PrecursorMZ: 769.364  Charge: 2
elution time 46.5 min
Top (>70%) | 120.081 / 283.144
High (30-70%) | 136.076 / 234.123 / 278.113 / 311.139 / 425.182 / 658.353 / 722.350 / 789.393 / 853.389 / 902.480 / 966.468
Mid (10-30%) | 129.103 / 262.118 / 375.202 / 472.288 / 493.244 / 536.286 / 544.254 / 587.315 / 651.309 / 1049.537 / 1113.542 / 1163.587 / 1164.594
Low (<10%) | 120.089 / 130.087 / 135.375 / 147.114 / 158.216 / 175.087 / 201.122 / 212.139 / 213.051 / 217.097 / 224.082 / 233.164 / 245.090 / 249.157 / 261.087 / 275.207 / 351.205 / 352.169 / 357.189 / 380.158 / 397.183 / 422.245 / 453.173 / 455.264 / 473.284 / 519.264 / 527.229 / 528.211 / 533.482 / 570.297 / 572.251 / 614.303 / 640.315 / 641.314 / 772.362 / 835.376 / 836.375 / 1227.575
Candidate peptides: {"FYNFLMADNM[+15.9949]KK": 0.99}
Mods: oxidation on M10; Calculated monoisotopic mass: 1536.7105 Da; Species: Homo sapiens
Peak annotations: imm F at 120.081, y1-H2O at 129.103, y1-NH3 at 130.087, imm Y at 136.076, y1 at 147.114, int NF-CO at 234.123, int NF at 262.118, y2 at 275.207, int YN at 278.113, a2 at 283.144, b2 at 311.139, int NFL at 375.202, a3 at 397.183, y3 at 422.245, b3 at 425.182, y4-CH4SO at 472.288, y4-NH3 at 519.264, y4 at 536.286, a4 at 544.254, b4 at 572.251, y5-CH4SO at 587.315, y10²⁺ at 614.303, y5 at 651.309, y6-CH4SO at 658.353, y6 at 722.350, y7-CH4SO at 789.393, y7-H2O at 835.376, y7-NH3 at 836.375, y7 at 853.389, y8-CH4SO at 902.480, y8 at 966.468, y9 at 1113.542, y10-CH4SO at 1163.587, y10-CH4SO isotope at 1164.594, y10 at 1227.575

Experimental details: organism=Homo sapiens. The digesting enzyme was trypsin. Fragmentation was done with HCD.